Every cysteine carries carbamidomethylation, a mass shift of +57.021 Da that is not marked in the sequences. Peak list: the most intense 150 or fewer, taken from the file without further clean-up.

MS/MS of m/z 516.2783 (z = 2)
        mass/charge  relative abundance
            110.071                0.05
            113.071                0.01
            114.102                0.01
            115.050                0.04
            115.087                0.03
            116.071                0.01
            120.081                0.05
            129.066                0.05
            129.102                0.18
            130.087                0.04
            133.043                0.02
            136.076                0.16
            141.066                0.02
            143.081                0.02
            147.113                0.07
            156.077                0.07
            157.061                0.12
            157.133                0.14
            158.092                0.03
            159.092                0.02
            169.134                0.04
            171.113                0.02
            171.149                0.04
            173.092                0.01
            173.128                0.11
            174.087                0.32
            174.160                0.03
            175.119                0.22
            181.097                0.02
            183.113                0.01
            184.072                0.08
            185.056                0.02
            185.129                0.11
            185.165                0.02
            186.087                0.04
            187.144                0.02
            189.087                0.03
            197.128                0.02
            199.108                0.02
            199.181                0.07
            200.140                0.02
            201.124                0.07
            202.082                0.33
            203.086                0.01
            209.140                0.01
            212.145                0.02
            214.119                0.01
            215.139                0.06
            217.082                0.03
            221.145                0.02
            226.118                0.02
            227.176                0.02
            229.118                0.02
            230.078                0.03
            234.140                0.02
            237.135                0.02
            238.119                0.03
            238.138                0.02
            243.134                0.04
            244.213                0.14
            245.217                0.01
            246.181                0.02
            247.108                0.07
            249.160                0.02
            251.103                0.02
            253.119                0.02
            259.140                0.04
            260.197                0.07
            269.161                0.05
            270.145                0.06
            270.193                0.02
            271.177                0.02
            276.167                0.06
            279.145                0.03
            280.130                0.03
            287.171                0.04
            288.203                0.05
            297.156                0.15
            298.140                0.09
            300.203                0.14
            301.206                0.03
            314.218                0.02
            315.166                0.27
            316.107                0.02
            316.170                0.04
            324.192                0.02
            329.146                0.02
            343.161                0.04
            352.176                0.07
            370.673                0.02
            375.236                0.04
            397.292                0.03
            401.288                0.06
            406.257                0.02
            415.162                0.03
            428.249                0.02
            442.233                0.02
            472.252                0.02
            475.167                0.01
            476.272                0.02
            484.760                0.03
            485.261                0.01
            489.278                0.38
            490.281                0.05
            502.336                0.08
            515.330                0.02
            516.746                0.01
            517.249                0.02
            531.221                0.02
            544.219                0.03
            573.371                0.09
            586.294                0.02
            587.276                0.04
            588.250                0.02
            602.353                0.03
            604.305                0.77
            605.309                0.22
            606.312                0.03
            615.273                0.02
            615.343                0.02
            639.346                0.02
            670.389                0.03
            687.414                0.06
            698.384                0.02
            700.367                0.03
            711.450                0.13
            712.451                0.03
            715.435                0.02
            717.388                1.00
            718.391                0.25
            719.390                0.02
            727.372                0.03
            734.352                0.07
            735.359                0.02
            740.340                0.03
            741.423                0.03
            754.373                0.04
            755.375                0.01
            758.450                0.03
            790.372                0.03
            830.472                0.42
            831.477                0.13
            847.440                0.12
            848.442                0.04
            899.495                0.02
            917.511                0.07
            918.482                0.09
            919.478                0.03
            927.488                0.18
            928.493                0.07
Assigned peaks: 175.119 = y1, 276.167 = y2, 375.236 = y3, 489.278 = y4, 604.305 = y5, 717.388 = y6, 830.472 = y7, 917.511 = y8, 202.082 = b2, 315.166 = b3, 428.249 = b4, 158.092 = y1-NH3, 259.140 = y2-NH3, 472.252 = y4-NH3, 586.294 = y5-H2O, 587.276 = y5-NH3, 700.367 = y6-NH3, 899.495 = y8-H2O, 184.072 = b2-H2O, 185.056 = b2-NH3, 297.156 = b3-H2O, 298.140 = b3-NH3, 174.087 = a2, 287.171 = a3, 173.128 = internal-SL-CO, 183.113 = internal-SL-H2O, 199.181 = internal-LI-CO, 201.124 = internal-SL, 214.119 = internal-NV, 227.176 = internal-LI, 229.118 = internal-ID, 230.078 = internal-DN, 329.146 = internal-DNV, 343.161 = internal-IDN, 442.233 = internal-IDNV, 203.086 = b2+i, 316.170 = b3+i, 490.281 = y4+i, 605.309 = y5+i, 606.312 = y5+2i, 718.391 = y6+i, 719.390 = y6+2i, 831.477 = y7+i
Top hit: NSLIDNVTR
Est. probability: 0.99
Competing matches: none
Modified residues: none; Chemical formula: C42H74N14O16; Monoisotopic mass: 1030.5407 Da; Bond coverage: 8 of 8; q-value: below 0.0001; From protein: RNA recognition motif domain containing protein (EHI_026440, C4M5W4); Organism: Entamoeba histolytica; Measured neutral mass: 1030.542 Da

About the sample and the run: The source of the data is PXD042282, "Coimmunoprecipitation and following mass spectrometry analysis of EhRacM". Sample source (organism): Entamoeba histolytica HM-1:IMSS. Sample conditions: strain: HM-1:IMSS; material: trophozoites; genotype: HA-EhRacM overexpression; treatment: DSP crosslinking; medium: BIS medium; extract: anti-HA co-immunoprecipitation eluate. Enzyme: trypsin. Spectrometer: Orbitrap Fusion Lumos.